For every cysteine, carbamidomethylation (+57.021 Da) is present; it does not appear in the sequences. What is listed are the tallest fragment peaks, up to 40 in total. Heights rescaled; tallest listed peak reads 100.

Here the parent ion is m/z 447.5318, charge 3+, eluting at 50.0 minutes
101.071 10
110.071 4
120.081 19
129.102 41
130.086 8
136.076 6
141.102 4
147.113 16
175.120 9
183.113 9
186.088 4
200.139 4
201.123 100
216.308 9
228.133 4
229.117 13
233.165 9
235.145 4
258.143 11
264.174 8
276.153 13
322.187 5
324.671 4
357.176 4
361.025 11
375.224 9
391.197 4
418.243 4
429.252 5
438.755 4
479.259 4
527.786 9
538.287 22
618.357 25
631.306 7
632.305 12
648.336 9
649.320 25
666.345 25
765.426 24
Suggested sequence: KQEEEEMDFR
Chance of being right: 60%
Neutral mass: 1339.574 Da
Explained peaks: y1 175.120 | y2 322.187 | b2-H2O++ 120.081 | immonium Q 101.071

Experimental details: The origin of the sample is Homo sapiens. Sample details: material: brain tissue; clinical group: idiopathic Parkinson's disease. Protein cleavage by trypsin. Mass spectrometer: Q Exactive HF. Fragmentation method: HCD.